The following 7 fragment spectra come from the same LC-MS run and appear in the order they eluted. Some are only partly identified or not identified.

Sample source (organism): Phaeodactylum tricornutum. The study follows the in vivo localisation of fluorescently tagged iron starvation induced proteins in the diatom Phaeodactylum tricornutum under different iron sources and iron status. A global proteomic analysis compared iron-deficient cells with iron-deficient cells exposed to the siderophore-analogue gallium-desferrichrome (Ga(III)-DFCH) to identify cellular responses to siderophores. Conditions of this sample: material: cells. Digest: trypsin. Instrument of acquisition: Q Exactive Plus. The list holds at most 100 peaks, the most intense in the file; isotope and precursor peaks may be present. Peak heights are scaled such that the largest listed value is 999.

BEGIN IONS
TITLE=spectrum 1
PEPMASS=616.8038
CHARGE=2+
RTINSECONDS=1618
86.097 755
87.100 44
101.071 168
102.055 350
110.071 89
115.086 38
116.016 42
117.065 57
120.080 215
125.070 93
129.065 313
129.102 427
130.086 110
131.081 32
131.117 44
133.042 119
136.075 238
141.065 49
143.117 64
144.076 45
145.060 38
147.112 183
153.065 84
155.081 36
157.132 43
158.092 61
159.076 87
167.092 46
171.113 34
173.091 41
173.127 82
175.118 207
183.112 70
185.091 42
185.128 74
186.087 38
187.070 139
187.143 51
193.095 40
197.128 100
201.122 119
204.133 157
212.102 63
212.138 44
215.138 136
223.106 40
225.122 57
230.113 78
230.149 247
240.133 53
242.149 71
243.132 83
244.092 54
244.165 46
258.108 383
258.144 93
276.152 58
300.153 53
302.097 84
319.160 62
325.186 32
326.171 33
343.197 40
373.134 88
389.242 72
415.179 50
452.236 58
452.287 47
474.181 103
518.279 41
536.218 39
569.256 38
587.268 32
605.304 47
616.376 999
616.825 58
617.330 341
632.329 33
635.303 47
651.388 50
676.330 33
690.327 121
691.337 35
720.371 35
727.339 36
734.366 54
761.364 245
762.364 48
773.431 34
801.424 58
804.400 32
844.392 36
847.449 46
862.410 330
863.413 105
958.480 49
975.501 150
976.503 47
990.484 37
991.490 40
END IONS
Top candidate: AGELTAD[+57.0215]EIEK
Confidence in the match: 70%
Other contenders: AGELTADE[+57.0215]IEK, probability 5%
Peak identities, assuming the first:
- imm(L/I), 86.097
- y_1-H2O, 129.102
- b_3, 258.108
- imm(E), 102.055
- y_7, 862.410
- b_2, 129.065
- y_6, 761.364
- y_1, 147.112
- a_2, 101.071
- y_8, 975.501
- y_5, 690.327
- y_1-NH3, 130.086
- y_7 13C, 863.413
- internal TAD[+57.0215]E, 474.181
- y_2-H2O, 258.144
- internal AD[+57.0215]E, 373.134
- a_3, 230.113
- y_2, 276.152
- internal GEL, 300.153
- internal D[+57.0215]EI, 415.179
- y_6 13C, 762.364
- y_8 13C, 976.503
- imm(L/I) 13C, 87.100
- y_4, 518.279
- y_7-H2O, 844.392

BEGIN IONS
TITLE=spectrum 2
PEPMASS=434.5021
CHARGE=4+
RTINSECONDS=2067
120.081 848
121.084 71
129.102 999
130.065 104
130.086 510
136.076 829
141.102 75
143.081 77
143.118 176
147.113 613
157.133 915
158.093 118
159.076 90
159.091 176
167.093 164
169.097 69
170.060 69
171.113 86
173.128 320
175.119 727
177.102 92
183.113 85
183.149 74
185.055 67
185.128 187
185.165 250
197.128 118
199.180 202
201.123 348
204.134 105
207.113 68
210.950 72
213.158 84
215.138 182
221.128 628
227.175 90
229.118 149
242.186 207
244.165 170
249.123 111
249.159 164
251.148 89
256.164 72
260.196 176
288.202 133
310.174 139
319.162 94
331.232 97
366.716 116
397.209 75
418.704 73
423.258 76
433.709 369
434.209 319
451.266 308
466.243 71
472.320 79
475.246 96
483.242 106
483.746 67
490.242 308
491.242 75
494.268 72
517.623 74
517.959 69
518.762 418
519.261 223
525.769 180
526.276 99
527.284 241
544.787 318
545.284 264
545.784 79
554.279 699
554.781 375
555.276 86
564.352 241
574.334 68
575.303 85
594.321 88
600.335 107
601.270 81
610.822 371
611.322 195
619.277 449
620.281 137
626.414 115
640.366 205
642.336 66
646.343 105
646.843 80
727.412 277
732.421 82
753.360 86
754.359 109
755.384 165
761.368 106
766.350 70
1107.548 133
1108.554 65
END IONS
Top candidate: AIGTIH[+57.0215]REDVAALAIK
Confidence in the match: 30%
Other contenders: AIGTIHRED[+57.0215]VAALAIK, probability 15%; AIGTIHRE[+57.0215]DVAALAIK, probability 15%; [+57.0215]-AIGTIHREDVAALAIK, probability 10%
Peak identities, assuming the first:
- y_1-H2O, 129.102
- a_2, 157.133
- y_1, 147.113
- y_1-NH3, 130.086
- b_11++, 610.822
- y_2-H2O, 242.186
- b_11++ 13C, 611.322
- b_2, 185.128
- b_9++, 525.769
- y_2, 260.196
- b_12++, 646.343
- b_9++ 13C, 526.276
- y_3, 331.232
- b_10++, 575.303
- b_12++ 13C, 646.843
- y_14+++, 517.623
- y_14+++ 13C, 517.959

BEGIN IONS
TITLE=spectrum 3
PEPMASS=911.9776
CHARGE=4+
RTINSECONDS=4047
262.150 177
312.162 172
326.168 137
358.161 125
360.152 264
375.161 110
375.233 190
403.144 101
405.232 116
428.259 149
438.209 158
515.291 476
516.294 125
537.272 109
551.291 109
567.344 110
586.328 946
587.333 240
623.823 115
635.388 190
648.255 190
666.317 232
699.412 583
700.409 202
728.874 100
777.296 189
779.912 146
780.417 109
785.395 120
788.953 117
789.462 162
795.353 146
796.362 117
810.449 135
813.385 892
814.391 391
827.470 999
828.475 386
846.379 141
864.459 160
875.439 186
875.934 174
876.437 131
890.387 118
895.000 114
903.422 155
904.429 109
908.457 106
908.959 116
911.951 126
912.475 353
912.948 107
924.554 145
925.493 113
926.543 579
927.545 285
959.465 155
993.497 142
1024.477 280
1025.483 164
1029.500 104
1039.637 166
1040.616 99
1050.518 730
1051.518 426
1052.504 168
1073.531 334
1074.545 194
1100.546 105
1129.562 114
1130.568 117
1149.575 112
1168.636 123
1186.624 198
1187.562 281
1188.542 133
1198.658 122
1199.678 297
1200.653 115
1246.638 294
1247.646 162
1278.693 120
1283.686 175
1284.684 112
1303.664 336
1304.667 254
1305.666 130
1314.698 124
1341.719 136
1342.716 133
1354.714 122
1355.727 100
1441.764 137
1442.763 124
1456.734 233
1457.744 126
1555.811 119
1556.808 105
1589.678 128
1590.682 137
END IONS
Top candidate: AVKPDILKPFLPAADPNYM[+15.9949]NEGPVGENDFILSR at M+1
Confidence in the match: 80%
Other contenders: AVKPDILKPFLPAADPNYM[+15.9949]N[+0.9840]EGPVGENDFILSR, probability 5%
Peak identities, assuming the first:
- y_9, 1050.518
- y_9 13C, 1051.518
- y_12, 1303.664
- y_11, 1246.638
- y_12 13C, 1304.667
- y_3, 375.233
- y_5, 635.388
- y_2, 262.150
- b_15++ 13C, 789.462
- y_11 13C, 1247.646
- y_7, 864.459
- y_8, 993.497
- y_12 13C2, 1305.666
- b_15++, 788.953
- y_11++, 623.823
- y_10, 1149.575

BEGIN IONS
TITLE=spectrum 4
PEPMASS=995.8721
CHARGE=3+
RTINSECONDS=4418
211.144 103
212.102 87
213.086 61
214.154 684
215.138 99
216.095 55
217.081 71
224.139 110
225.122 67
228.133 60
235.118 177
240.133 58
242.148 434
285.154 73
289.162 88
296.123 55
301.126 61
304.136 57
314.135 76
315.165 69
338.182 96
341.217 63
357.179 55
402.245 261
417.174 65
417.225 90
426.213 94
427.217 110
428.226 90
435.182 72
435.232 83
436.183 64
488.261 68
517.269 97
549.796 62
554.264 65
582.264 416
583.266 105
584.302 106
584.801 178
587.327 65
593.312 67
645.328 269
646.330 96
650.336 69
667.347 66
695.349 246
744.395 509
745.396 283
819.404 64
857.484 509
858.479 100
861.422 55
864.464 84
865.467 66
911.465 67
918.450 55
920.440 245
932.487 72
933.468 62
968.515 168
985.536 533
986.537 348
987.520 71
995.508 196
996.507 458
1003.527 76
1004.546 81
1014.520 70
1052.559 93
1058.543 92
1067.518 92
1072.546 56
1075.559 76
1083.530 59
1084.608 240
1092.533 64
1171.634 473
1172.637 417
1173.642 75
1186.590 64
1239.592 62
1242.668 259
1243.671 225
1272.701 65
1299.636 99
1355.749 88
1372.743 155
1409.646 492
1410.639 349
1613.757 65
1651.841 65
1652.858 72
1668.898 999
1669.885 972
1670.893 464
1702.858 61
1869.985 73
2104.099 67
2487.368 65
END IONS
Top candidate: QLWNGIVAPHSIPSELASVQLVQDLNR at M+1
Confidence in the match: 99%
Peak identities:
- y_15, 1668.898
- a_2, 214.154
- y_8, 985.536
- y_6, 744.395
- y_7, 857.484
- y_10, 1171.634
- b_2, 242.148
- y_10 13C, 1172.637
- b_5-NH3, 582.264
- y_8 13C, 986.537
- y_6 13C, 745.396
- y_5, 645.328
- y_3, 402.245
- y_11, 1242.668
- b_6-NH3, 695.349
- y_9, 1084.608
- y_11 13C, 1243.671
- internal PH, 235.118
- y_8-NH3, 968.515
- b_2-H2O, 224.139
- internal IPSE, 427.217
- b_5-NH3 13C, 583.266
- internal IP, 211.144
- y_4, 517.269
- internal HSI, 338.182
- y_5 13C, 646.330
- y_2, 289.162
- y_12, 1355.749
- b_8-H2O, 864.464
- internal PHSI, 435.232
- internal PSE, 314.135
- y_18++, 1003.527
- y_10 13C2, 1173.642
- internal NGI, 285.154
- y_15-NH3 13C, 1652.858
- internal SE, 217.081
- internal SVQ, 315.165
- b_12-NH3++, 650.336
- b_2-NH3, 225.122
- b_11-H2O++, 593.312
- b_8-H2O 13C, 865.467
- y_15-NH3, 1651.841
- b_11-NH3, 1186.590
- internal VQL, 341.217
- b_10-H2O++, 549.796
- internal WN, 301.126
- internal VQ, 228.133
- internal PSE-H2O, 296.123

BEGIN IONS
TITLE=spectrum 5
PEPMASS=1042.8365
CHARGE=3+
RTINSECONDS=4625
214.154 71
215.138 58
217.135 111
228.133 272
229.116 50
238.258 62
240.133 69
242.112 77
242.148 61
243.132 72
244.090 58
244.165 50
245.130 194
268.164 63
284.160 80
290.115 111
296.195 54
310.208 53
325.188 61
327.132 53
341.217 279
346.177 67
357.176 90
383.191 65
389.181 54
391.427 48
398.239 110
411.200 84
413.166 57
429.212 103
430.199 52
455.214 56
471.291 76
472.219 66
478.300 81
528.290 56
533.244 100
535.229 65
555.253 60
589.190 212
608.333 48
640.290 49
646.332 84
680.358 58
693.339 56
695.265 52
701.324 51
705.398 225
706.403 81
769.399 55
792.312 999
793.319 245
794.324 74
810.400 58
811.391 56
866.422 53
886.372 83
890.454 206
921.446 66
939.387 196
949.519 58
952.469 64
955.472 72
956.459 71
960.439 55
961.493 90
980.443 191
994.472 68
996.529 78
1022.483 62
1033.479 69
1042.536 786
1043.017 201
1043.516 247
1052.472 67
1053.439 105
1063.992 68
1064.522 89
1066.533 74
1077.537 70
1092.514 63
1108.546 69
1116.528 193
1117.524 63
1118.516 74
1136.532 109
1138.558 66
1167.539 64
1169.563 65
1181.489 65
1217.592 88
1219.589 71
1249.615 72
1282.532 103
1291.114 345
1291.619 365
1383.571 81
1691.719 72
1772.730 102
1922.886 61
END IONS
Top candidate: LMTTVPLEDFGPW[+15.9949]EEKEFAPEADFLAK
Confidence in the match: 30%
Other contenders: LMTTVPLEDFGP[+15.9949]WEEKEFAPEADFLAK, probability 5%
Peak identities, assuming the first:
- y_22++ 13C, 1291.619
- y_22++, 1291.114
- y_8, 890.454
- b_2, 245.130
- a_2, 217.135
- b_4-H2O, 429.212
- y_9, 961.493
- y_4, 478.300
- y_11-H2O, 1219.589
- y_10, 1108.546
- y_18++, 1063.992
- b_3, 346.177
- b_20++, 1167.539
- y_16, 1922.886
- b_5-H2O, 528.290

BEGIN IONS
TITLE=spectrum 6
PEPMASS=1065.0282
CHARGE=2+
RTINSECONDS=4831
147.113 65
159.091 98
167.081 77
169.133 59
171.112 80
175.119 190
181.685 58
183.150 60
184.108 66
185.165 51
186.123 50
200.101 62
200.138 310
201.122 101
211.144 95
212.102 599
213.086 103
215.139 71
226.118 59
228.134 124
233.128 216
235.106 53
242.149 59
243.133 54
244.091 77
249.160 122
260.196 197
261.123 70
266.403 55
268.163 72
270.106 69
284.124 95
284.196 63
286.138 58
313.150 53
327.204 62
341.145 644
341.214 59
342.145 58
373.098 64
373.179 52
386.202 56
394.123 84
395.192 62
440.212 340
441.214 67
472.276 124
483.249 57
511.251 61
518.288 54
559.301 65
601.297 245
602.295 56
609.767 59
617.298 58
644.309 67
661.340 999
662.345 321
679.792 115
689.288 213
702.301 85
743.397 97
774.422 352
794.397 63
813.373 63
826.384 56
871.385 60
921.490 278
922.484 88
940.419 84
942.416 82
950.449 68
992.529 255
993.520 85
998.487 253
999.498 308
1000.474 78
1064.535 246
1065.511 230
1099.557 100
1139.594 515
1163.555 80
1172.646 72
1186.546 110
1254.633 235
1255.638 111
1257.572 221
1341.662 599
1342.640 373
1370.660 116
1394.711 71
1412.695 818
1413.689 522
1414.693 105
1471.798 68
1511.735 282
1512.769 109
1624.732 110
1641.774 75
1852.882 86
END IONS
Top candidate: LYPNEVASDFAFLPFGGGAR at M+1
Confidence in the match: 98%
Peak identities:
- y_7, 661.340
- y_14, 1412.695
- internal PNE, 341.145
- y_13, 1341.662
- y_14 13C, 1413.689
- y_11, 1139.594
- y_8, 774.422
- internal PNEV, 440.212
- y_7 13C, 662.345
- y_15, 1511.735
- y_9, 921.490
- y_10, 992.529
- y_12, 1254.633
- y_1, 175.119
- a_2, 249.160
- y_12 13C, 1255.638
- y_14 13C2, 1414.693
- y_7-NH3, 644.309
- internal PNEV 13C, 441.214
- internal PNEVA, 511.251
- internal PNE 13C, 342.145
- b_5, 617.298

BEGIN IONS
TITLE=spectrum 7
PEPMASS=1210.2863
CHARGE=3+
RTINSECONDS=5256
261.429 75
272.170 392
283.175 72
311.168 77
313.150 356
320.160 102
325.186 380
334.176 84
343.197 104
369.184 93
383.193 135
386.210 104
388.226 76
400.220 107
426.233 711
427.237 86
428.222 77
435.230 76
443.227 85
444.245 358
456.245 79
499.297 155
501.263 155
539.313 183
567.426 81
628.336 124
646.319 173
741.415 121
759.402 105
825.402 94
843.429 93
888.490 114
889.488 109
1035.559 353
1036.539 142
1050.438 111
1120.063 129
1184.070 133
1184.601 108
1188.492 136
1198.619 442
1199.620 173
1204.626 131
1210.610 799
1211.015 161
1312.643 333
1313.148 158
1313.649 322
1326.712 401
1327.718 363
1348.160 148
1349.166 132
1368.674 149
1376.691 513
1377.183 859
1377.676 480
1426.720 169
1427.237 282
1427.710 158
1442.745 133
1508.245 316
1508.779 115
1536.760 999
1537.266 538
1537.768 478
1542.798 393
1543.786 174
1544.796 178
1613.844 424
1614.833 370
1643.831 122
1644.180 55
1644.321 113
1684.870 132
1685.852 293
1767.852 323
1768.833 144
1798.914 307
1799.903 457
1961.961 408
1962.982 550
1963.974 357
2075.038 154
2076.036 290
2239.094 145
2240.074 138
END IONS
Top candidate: LTQTIGYVGAGTVEYLYNAATDKYFFLELNPR at M+1
Confidence in the match: 99%
Peak identities:
- b_15-NH3, 1536.760
- y_24++ 13C, 1377.183
- b_4-H2O, 426.233
- y_24++, 1376.691
- y_24++ 13C2, 1377.676
- b_15-NH3 13C, 1537.768
- y_15 13C, 1799.903
- y_9, 1198.619
- y_13, 1613.844
- y_16, 1961.961
- y_10, 1326.712
- y_12, 1542.798
- y_2, 272.170
- b_3-H2O, 325.186
- y_10 13C, 1327.718
- b_4, 444.245
- y_8, 1035.559
- y_22++, 1312.643
- y_22++ 13C2, 1313.649
- y_15, 1798.914
- y_17 13C, 2076.036
- b_5-H2O, 539.313
- y_9 13C, 1199.620
- y_22++ 13C, 1313.148
- y_4, 499.297
- y_17, 2075.038
- y_23++, 1348.160
- y_19++, 1184.070
- y_14, 1684.870
- y_5, 628.336
- y_6, 741.415
- y_7, 888.490
- y_7 13C, 889.488
- internal QTIG, 400.220
- b_7-H2O, 759.402
- y_3, 386.210
- b_3, 343.197
- internal GYV, 320.160
- y_3-NH3, 369.184
- b_4-H2O 13C, 427.237
- internal IGY, 334.176